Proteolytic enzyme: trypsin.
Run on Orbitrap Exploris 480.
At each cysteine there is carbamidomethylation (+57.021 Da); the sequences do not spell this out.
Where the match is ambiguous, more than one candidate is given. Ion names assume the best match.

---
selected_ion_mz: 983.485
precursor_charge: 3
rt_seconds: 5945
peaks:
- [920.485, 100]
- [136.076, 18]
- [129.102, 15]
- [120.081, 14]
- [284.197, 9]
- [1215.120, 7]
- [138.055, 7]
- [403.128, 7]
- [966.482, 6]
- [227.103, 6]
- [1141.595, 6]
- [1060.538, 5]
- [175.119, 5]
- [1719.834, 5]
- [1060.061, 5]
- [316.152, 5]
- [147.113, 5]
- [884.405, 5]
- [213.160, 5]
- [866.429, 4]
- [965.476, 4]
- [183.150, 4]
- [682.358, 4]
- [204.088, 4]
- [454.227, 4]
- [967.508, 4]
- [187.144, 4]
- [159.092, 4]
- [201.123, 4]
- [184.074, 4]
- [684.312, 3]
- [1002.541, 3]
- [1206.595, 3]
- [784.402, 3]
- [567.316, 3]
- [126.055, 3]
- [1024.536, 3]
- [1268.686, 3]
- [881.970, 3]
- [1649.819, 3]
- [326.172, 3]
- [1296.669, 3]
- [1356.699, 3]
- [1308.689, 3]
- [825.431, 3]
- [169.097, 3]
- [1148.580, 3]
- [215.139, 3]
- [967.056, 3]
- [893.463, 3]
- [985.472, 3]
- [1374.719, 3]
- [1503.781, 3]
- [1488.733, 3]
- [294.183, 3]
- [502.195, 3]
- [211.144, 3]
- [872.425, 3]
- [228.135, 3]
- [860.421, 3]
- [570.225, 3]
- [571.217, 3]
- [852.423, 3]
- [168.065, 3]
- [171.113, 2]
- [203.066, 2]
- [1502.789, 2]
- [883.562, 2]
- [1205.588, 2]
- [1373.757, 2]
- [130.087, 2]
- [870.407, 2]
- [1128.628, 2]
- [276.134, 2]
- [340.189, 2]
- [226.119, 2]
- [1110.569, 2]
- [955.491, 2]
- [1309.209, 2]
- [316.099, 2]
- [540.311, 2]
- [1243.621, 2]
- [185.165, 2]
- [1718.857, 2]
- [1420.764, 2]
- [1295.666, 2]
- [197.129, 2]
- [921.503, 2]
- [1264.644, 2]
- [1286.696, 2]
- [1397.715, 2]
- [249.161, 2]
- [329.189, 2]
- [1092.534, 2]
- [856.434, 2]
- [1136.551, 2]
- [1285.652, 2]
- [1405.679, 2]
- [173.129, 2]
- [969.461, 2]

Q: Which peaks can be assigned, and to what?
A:
y1 147.11
y10 1128.63
y12 1286.70
y13 1373.76
y14 1502.79
y15 1649.82
y15++ 825.43
y16++ 881.97
y19++ 1002.54
y20++ 1060.06
y21++ 1141.60
y22++ 1215.12
y23++ 1264.64
b2 203.07
y1-H2O 129.10
y1-NH3 130.09
y12-H2O 1268.69
y13-NH3 1356.70
y22-NH3++ 1206.60
b3-H2O 316.10
b4-H2O 403.13
b5-H2O 502.20
internal-GLL 284.20
F immonium 120.08
Y immonium 136.08
y14 M+1 1503.78

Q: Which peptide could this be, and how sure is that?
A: DSMSVFYDAGLLFESSASGTPIRQELK
Confidence: 0.99